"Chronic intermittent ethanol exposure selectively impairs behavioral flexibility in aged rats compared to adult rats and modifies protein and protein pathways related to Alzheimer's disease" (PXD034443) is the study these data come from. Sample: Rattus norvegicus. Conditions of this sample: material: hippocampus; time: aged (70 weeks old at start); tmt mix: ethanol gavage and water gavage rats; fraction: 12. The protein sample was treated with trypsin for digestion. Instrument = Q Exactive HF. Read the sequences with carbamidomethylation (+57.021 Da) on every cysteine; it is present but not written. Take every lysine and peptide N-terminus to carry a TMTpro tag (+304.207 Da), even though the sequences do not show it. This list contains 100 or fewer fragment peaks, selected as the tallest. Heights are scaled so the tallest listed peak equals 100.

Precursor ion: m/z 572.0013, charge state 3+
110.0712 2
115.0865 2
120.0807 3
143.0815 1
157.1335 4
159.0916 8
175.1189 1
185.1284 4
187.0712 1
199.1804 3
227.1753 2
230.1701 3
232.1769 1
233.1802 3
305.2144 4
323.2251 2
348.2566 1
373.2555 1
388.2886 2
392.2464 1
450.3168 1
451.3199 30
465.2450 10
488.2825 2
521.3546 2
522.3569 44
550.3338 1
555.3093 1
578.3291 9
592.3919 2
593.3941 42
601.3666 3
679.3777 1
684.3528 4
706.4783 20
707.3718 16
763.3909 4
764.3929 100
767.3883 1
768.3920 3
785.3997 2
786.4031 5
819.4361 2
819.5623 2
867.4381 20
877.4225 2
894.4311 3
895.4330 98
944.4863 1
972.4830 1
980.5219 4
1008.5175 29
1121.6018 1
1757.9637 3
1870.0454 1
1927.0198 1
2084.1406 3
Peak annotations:
451.3199	y1
522.3569	y2
593.3941	y3
706.4783	y4
819.5623	y5
465.2450	b1
578.3291	b2
707.3718	b3
764.3929	b4
895.4330	b5
1008.5175	b6
1121.6018	b7
877.4225	b5-H2O
550.3338	a2
679.3777	a3
867.4381	a5
980.5219	a6
115.0865	int AA-CO
143.0815	int AA
157.1335	int LA-CO
185.1284	int LA
187.0712	int EG
199.1804	int IL-CO
227.1753	int IL
305.2144	intact tag
Proposed peptide: CLEGMILAAK - confident, 99%
Chemical formula: C63[13C]14H134N14[15N]4O20S2 | Precursor mass error: +0.4 ppm | Intensity explained: 85% | Backbone bonds with an ion: 9 of 9 | Protein match: Formin-binding protein 1-like (Fnbp1l, Q2HWF0) | Residues: 247-256 | Species: Rattus norvegicus | Observed mass: 1712.982 Da